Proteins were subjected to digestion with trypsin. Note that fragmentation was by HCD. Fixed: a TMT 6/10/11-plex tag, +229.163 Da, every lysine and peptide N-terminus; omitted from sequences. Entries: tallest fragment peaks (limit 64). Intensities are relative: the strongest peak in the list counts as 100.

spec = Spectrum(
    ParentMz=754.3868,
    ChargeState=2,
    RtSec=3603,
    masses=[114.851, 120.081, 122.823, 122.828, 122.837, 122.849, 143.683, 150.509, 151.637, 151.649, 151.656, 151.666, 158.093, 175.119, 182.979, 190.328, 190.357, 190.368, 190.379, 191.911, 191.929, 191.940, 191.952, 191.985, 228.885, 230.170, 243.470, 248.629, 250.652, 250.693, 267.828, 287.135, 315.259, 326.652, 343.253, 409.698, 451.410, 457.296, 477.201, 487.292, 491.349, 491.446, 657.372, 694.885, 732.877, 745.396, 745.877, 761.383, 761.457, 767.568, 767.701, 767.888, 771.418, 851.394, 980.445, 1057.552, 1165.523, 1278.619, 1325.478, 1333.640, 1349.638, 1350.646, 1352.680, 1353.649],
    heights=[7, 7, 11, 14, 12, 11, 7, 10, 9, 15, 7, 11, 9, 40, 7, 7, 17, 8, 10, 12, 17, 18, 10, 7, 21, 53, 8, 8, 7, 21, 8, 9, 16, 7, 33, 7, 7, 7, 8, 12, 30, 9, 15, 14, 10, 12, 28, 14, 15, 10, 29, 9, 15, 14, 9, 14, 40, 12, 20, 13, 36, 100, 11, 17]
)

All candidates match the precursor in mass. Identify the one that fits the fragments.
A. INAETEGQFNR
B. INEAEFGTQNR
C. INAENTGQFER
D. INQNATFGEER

C, sequence INAENTGQFER.

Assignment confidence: very high
Fragment matches:
F immonium 120.081
y1-NH3 158.093
y1 175.119
cleaved tag 230.170
y2-NH3 287.135
a1 315.259
b1 343.253
b2 457.296
b4 657.372
precursor-H2O 2+ 745.396
precursor-NH3 2+ 745.877
b5 771.418
y7 851.394
y8 980.445
b8 1057.552
y10 1165.523
b10 1333.640